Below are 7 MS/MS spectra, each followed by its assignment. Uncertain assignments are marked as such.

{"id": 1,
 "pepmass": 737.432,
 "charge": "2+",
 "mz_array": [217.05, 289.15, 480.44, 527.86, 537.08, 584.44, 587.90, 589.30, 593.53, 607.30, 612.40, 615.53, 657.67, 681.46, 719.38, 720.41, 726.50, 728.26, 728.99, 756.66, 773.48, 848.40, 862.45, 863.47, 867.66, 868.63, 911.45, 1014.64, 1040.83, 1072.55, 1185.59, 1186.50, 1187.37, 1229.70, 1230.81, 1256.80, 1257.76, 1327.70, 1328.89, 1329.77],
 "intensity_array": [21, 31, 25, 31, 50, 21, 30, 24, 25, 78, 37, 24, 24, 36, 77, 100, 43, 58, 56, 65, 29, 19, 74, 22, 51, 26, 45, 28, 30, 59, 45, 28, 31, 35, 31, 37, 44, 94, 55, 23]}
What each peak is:
mz,ion
1327.70,b12
607.30,b5
862.45,b7
1072.55,b9
728.26,precursor-H2O^2+
1328.89,b12 iso1
867.66,y8
1185.59,b10
612.40,y6
1256.80,b11
1229.70,y11
1230.81,y11 iso1
289.15,y3
1014.64,y9
1186.50,b10 iso1
868.63,y8 iso1
480.44,b8^2+
593.53,b10^2+
589.30,b5-H2O
615.53,y11^2+
863.47,b7 iso1
217.05,a2
584.44,b10-H2O^2+
Putative peptide: (+26.02)-AFSQFVRPLIAAK
Conf.: strong, 85%
Cleavages seen: 9 of 12

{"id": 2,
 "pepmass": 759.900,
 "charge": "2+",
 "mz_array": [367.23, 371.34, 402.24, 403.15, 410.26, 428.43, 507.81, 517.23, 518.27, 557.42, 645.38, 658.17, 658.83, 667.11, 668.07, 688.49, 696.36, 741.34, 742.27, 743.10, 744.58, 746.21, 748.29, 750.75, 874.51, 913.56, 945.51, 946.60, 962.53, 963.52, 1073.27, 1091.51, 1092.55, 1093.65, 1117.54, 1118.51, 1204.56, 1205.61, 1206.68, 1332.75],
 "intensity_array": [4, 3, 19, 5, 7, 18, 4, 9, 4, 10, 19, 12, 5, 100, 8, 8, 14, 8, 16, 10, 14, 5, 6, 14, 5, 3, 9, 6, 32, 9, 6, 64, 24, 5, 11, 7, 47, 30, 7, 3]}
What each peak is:
mz,ion
667.11,y10^2+
1091.51,y8
1204.56,y9
962.53,y7
1205.61,y9 iso1
1092.55,y8 iso1
645.38,y5
402.24,y3
428.43,b4
750.75,precursor-H2O^2+
744.58,y6
1117.54,b9
557.42,b5
517.23,y4
963.52,y7 iso1
945.51,y7-NH3
410.26,b4-H2O
1118.51,b9 iso1
946.60,y7-NH3 iso1
403.15,y3 iso1
874.51,b7
518.27,y4 iso1
1332.75,y10
Putative peptide: SVKLEW(+31.99)VQDNIR
Conf.: strong, 90%
Elemental formula: C66H107N19O22 | Cleavages seen: 8 of 11

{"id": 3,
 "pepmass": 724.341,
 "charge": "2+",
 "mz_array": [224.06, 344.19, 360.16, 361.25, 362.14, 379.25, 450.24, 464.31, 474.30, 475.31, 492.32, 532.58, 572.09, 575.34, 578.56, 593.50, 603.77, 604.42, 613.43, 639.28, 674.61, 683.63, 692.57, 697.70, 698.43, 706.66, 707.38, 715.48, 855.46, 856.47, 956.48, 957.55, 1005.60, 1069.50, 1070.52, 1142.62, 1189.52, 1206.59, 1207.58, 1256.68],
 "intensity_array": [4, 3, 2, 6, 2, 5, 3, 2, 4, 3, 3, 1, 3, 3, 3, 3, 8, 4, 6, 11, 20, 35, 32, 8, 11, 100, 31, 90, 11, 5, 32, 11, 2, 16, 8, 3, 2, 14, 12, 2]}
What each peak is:
mz,ion
715.48,precursor-H2O^2+
956.48,y7
707.38,b6
1069.50,y8
1206.59,y9
1207.58,y9 iso1
855.46,y6
957.55,y7 iso1
639.28,y10^2+
603.77,y9^2+
1070.52,y8 iso1
613.43,y4
361.25,b3-H2O
379.25,b3
856.47,y6 iso1
224.06,b2-H2O
474.30,b4-H2O
492.32,b4
450.24,y3
575.34,b5-H2O
593.50,b5
1256.68,b10-NH3
1189.52,y9-NH3
464.31,a4
Putative peptide: (+42.01)-QAHLTNQYM(+15.99)QR
Conf.: moderate, 70%

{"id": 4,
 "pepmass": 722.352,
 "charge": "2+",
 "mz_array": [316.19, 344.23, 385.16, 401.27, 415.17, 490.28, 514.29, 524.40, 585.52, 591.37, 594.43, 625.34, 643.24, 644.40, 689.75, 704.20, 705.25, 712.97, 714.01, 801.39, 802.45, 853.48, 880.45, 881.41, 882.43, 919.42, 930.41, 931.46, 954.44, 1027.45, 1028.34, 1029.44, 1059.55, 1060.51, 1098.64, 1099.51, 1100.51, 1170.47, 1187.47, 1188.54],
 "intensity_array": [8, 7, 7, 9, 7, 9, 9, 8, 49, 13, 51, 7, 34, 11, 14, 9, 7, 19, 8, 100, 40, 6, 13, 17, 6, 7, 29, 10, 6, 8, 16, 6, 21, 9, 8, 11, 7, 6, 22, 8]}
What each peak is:
mz,ion
801.39,y7
594.43,y10^2+
585.52,y10-H2O^2+
802.45,y7 iso1
643.24,b5
930.41,y8
1187.47,y10
1059.55,y9
591.37,y5
644.40,b5 iso1
931.46,y8 iso1
1060.51,y9 iso1
704.20,y6
514.29,b4
401.27,y7^2+
490.28,y4
1188.54,y10 iso1
625.34,b5-H2O
385.16,b3
1170.47,y10-NH3
954.44,b8
853.48,b7
Putative peptide: LE(+14.02)QEEPLTDAER
Conf.: strong, 90%
Elemental formula: C60H98N16O25 | Cleavages seen: 7 of 11

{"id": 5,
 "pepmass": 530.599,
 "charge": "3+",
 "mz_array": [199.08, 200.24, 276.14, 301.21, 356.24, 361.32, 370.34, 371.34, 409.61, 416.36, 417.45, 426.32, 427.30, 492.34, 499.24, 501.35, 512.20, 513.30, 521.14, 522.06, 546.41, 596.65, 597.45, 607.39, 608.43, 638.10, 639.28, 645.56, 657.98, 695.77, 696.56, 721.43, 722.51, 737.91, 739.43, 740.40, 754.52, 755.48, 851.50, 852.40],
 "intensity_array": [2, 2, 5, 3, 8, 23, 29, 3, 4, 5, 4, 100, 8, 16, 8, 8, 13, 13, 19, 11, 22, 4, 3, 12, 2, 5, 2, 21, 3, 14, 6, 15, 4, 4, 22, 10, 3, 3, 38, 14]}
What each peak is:
mz,ion
426.32,y7^2+
851.50,y7
370.34,b7^2+ or a4
361.32,b7-H2O^2+
739.43,b7
546.41,y9^2+
645.56,y11^2+
492.34,y4
721.43,b7-H2O
695.77,y12^2+
852.40,y7 iso1
607.39,y5
740.40,b7 iso1
499.24,b5
276.14,y2
722.51,b7-H2O iso1
301.21,b3
754.52,y6
657.98,b12^2+
200.24,b2
608.43,y5 iso1
Putative peptide: AKTPTPE(+14.02)PFDSETR
Conf.: strong, 85%
Elemental formula: C69H108N18O25 | Cleavages seen: 8 of 13

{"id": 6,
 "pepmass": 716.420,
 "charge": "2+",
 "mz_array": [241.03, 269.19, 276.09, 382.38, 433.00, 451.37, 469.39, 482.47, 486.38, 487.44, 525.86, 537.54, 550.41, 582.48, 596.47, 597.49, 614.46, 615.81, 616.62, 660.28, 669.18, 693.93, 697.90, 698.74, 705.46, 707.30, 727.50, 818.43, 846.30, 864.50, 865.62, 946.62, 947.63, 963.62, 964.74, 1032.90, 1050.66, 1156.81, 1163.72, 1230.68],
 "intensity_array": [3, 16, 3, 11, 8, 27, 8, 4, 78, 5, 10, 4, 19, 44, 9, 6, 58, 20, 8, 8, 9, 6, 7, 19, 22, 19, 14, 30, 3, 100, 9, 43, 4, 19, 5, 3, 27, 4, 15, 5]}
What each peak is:
mz,ion
864.50,y7
486.38,y4
614.46,y5
582.48,y10^2+
946.62,b8
818.43,b7
451.37,b4-H2O
1050.66,y9
705.46,b6
963.62,y8
550.41,b5-H2O
707.30,precursor-H2O^2+
269.19,b2
1163.72,y10
727.50,y6
382.38,b3
525.86,y9^2+
596.47,y5-H2O
865.62,y7 iso1
433.00,y7^2+
487.44,y4 iso1
964.74,y8 iso1
482.47,y8^2+
947.63,b8 iso1
1156.81,b10
276.09,y2
Putative peptide: (+26.02)-LELSVHLQPITR
Conf.: moderate, 80%

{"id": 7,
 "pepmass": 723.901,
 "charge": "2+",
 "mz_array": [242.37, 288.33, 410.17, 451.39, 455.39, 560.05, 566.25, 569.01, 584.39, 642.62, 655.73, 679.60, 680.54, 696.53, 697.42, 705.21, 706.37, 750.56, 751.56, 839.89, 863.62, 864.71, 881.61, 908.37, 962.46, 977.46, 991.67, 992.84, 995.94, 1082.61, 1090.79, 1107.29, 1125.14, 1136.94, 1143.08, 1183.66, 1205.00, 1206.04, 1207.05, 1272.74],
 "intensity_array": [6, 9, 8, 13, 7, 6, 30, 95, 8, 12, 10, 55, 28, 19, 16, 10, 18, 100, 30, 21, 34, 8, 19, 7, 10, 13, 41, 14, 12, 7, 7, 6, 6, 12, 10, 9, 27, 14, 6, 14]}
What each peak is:
mz,ion
750.56,y6
679.60,y5
991.67,y8
863.62,y7
751.56,y6 iso1
566.25,y4 or b5-H2O
680.54,y5 iso1
881.61,b8
1272.74,b11
992.84,y8 iso1
451.39,y3
288.33,y2
584.39,b5
1090.79,y9
242.37,b2
Putative peptide: LQN(+0.98)VQIALDYLR
Conf.: moderate, 65%
Competing matches: LQ(+0.98)NVQIALDYLR, very weak, 25%; LQNVQ(+0.98)IALDYLR, very weak, 10%
The fragments leave the site open.

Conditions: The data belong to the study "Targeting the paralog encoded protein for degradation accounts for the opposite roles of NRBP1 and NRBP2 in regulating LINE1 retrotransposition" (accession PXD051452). Organism(s): Homo sapiens. CHAPS lysis, anti-NRBP1/2 or IgG immunoprecipitation on Protein G Dynabeads, 4–12% Bis-Tris gel, in-gel trypsin digestion; nanoLC C18 on LTQ Orbitrap XL (TOP5) or Orbitrap Elite (TOP25), data-dependent acquisition. Protease used: trypsin. Fragment tolerance: 0.5 m/z.